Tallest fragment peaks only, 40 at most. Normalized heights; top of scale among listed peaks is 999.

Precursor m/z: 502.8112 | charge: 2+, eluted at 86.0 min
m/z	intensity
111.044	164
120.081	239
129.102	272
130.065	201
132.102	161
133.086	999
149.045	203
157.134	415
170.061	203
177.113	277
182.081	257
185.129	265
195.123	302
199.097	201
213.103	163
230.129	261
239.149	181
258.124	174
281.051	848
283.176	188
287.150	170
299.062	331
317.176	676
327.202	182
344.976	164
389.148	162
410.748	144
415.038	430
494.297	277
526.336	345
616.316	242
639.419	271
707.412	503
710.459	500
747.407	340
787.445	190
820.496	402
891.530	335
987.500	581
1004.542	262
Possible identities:
* IAINVKALY	secure, 99%
Precursor mass error: +1.2 ppm; Backbone bonds with an ion: 7 of 8; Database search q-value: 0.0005; Protein: Diacylglycerol kinase eta (DGKH, Q86XP1); Residues: 1050-1058; Taxon: Homo sapiens; Precursor neutral mass: 1003.608 Da; Order not shown by the fragments: N4-V5
Peak identities:
111.044	164	?
120.081	239	?
129.102	272	?
130.065	201	?
132.102	161	?
133.086	999	?
149.045	203	?
157.134	415	a2
170.061	203	?
177.113	277	?
182.081	257	y1
185.129	265	b2
195.123	302	?
199.097	201	?
213.103	163	?
230.129	261	?
239.149	181	?
258.124	174	?
281.051	848	?
283.176	188	?
287.150	170	?
299.062	331	?
317.176	676	?
327.202	182	INV internal
344.976	164	?
389.148	162	?
410.748	144	y7++
415.038	430	?
494.297	277	y4
526.336	345	?
616.316	242	?
639.419	271	b6
707.412	503	y6
710.459	500	b7
747.407	340	?
787.445	190	?
820.496	402	y7
891.530	335	y8
987.500	581	?
1004.542	262	?

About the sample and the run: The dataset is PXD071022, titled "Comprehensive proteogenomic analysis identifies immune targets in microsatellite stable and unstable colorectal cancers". The origin of the sample is Homo sapiens. The sample: material: primary tumor tissue (colon); clinical group: gastrointestinal stromal tumor; extract: HLA class I peptides (W6/32 immunoprecipitation). Digestion: none; peptides measured without protease treatment. Instrument used: Orbitrap Ascend.